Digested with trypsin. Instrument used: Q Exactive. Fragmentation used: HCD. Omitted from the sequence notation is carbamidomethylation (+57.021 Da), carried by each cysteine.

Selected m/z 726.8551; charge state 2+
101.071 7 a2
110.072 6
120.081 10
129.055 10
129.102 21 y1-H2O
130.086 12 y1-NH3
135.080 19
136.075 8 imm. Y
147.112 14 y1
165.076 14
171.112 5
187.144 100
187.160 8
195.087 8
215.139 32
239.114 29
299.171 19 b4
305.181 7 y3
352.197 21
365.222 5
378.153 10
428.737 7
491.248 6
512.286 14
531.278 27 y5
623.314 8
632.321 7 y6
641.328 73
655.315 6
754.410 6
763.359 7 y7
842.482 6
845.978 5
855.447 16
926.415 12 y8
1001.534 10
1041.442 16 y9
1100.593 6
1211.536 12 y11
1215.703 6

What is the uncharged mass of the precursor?
1451.696 Da = 2 × (m/z − 1.00728).

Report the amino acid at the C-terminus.
The residue is lysine (K).

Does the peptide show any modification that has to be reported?
None.

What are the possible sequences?
GAIGIDYMTPETGK 99%

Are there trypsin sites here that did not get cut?
Missed cleavages: none.

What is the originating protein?
DUF3862 domain-containing protein (HMP0721_0826, E6MFR5, Pseudoramibacter alactolyticus), residues 47 to 60.